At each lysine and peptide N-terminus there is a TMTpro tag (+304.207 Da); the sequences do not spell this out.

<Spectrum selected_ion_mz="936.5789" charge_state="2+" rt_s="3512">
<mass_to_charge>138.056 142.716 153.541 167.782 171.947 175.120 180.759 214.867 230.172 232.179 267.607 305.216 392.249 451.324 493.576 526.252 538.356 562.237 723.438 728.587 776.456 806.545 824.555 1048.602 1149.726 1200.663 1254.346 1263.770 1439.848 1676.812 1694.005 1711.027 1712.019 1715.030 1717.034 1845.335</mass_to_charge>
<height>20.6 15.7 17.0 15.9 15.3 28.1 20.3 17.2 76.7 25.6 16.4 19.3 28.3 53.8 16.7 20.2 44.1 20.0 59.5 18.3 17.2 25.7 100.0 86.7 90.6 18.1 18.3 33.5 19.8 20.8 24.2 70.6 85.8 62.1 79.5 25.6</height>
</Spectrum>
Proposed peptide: SKPLDNASK (confident, 99%)
Modified residues: only the fixed ones
Elemental formula: C64[13C]21H145N15[15N]6O24
Calculated mass: 1871.1298 Da
Precursor error: +7.2 ppm
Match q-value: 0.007
Neutral mass: 1871.143 Da
Order not fixed by the main ion series: P3-D5
Matched peaks:
- b(2), 824.555
- b(5), 1149.726
- y(7), 1048.602
- y(4), 723.438
- y(1), 451.324
- y(2), 538.356
- b(6), 1263.770
- b(1), 392.249
- b(2)-H2O, 806.545
- tag ion, 305.216

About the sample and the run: The sample analysed here came from Mus musculus. Sample conditions: run type: fraction series; material: hippocampus; fraction: 7. The proteins were cleaved with trypsin. Fragmentation was carried out by HCD, with Orbitrap Exploris 480 as the instrument.